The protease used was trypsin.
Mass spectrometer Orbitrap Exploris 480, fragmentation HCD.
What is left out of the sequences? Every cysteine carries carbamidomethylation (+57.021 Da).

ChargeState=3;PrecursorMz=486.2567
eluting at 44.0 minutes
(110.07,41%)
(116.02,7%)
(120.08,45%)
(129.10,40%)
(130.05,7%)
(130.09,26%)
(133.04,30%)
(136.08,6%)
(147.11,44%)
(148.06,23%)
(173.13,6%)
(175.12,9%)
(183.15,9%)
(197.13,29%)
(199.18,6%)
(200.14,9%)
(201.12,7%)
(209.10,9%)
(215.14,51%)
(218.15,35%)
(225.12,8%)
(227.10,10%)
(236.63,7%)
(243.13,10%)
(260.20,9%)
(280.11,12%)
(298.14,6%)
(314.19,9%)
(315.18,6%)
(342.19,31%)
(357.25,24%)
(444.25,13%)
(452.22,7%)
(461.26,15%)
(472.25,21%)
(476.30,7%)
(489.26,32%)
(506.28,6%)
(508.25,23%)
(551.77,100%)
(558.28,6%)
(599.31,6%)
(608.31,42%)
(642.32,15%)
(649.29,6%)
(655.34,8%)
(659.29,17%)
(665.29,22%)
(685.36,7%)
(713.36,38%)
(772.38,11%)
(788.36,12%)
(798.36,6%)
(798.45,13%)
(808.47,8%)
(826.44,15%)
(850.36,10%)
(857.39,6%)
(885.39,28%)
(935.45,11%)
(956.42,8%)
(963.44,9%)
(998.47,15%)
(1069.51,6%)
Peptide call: RGGAFCSNLHPIK [99%]
PTMs: only the fixed ones
Formula: C63H101N21O17S
Calculated monoisotopic mass: 1455.7405 Da
Precursor error: +5.3 ppm
Intensity explained: 36%
Bonds covered: 8 of 12
Precursor neutral mass: 1455.748 Da
Order taken from the database: R1-A4, S7-N8
Identified fragments: 147.11 (y1), 260.20 (y2), 357.25 (y3), 808.47 (y7), 342.19 (b4), 489.26 (b5), 649.29 (b6), 850.36 (b8), 963.44 (b9), 129.10 (y1-H2O), 130.09 (y1-NH3), 476.30 (y4-H2O), 314.19 (a4), 461.26 (a5), 935.45 (a9), 452.22 (int. SNLH), 110.07 (immonium H), 120.08 (immonium F), 133.04 (immonium C(cam))